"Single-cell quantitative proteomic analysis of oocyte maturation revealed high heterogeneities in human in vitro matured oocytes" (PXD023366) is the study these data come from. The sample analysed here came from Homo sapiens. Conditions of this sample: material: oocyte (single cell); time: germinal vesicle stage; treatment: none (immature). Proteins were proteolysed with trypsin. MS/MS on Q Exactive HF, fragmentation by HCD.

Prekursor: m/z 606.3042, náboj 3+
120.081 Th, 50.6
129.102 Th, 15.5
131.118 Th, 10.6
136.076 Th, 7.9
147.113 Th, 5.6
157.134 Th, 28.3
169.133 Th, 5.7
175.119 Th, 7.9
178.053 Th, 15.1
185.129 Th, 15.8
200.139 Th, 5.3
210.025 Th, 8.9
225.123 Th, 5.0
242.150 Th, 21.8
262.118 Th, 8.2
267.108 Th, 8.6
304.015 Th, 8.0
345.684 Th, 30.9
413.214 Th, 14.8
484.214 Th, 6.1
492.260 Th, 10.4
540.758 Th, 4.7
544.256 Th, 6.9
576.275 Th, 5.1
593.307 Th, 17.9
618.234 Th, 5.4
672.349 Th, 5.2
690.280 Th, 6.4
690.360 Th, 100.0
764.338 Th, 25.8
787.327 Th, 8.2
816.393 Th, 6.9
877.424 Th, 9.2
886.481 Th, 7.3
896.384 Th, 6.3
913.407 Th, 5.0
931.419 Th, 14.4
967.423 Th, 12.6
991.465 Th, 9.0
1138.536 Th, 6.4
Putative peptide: LQMEKGEDPVPTCLTR (0.90)
PTMs: none
Elemental formula: C76H129N21O26S2
Error: +2.7 ppm
Matched intensity: 43%
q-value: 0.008
Precursor neutral mass: 1815.891 Da
Order not fixed by the main ion series: L1-Q2, M3-E7, P9-V10, C13-T15
Peak assignments:
ion	m/z
y1	175.119
b2-NH3	225.123
b2	242.150
y6^2+	345.684
y4	492.260
y5-NH3	576.275
y5	593.307
y6-H2O	672.349
y6	690.360
b7	816.393
y8	886.481
b8-H2O	913.407
b8	931.419